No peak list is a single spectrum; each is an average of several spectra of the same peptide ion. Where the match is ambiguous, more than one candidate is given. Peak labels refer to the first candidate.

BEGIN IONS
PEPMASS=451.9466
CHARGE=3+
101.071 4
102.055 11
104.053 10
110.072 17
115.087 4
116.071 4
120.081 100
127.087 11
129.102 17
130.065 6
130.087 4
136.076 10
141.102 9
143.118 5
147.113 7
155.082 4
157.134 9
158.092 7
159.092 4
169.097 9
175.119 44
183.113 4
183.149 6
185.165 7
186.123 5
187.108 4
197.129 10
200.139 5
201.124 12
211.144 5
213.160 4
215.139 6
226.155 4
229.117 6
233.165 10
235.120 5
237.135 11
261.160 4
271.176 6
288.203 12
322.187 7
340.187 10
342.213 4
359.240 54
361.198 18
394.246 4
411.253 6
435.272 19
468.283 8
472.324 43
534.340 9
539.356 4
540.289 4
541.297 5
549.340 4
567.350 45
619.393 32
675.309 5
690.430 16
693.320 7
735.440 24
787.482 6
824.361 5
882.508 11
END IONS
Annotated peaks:
mz,ion
120.081,F immonium
359.240,y3
567.350,b5
175.119,y1
472.324,y4
619.393,y5
735.440,b7
690.430,y6
288.203,y2
201.124,int(EV-CO)
882.508,b8
102.055,E immonium
197.129,int(VP)
233.165,int(FL-CO)
340.187,int(PLE)
169.097,int(PA)
141.102,int(PA-CO)
468.283,b4
158.092,y1-NH3
229.117,int(EV)
787.482,y7
271.176,y2-NH3
183.149,int(PL-CO)
211.144,int(PL)
261.160,int(FL)
394.246,y7 2+
226.155,b2
342.213,y3-NH3
539.356,a5
549.340,b5-H2O
Top candidate: KPLEVPAFLAIR
Estimated confidence: 0.99
Modified residues: none
Chemical formula: C65H108N16O15
Theoretical neutral mass: 1352.8180 Da
Explained intensity: 67%
Bond coverage: 9 of 11
Order not shown by the fragments: K1-P2, L3-E4

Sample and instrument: Sample source (organism): Escherichia coli. Fragmentation method: HCD.